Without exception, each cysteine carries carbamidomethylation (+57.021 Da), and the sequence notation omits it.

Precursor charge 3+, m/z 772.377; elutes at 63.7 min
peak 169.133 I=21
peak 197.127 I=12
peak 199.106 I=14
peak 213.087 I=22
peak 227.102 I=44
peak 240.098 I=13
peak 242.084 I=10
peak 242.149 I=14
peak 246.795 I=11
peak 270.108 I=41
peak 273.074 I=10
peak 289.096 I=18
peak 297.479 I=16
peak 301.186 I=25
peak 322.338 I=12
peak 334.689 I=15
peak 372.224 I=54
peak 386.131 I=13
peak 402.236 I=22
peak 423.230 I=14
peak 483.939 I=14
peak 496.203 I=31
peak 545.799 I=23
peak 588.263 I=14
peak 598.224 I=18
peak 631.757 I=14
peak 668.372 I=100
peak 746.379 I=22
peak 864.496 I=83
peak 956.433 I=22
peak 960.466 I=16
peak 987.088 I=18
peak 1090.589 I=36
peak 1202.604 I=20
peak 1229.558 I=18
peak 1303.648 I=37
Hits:
1. EQGGNEELVGPDPEPVPAQPQK	tentative
Fragment annotation: y3 +PQK 372.22 | y6 +PAQ 668.37 | y6^2 334.69 | y8 +PV 864.50 | y10 +PE 1090.59 | y10^2 545.80 | b9 956.43 | b2-H2O 240.10 | int GPD 270.11

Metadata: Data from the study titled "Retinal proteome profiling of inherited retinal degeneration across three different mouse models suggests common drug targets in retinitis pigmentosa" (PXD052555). Species of origin: Mus musculus. The sample: material: retina; genotype: Pde6b rd10 homozygous; health: retinitis pigmentosa model; time: postnatal day 38; setting: dark rearing to postnatal day 28, then cyclic light rearing for 9 days; sex: male. Digestion: trypsin. Setup: Q Exactive, HCD.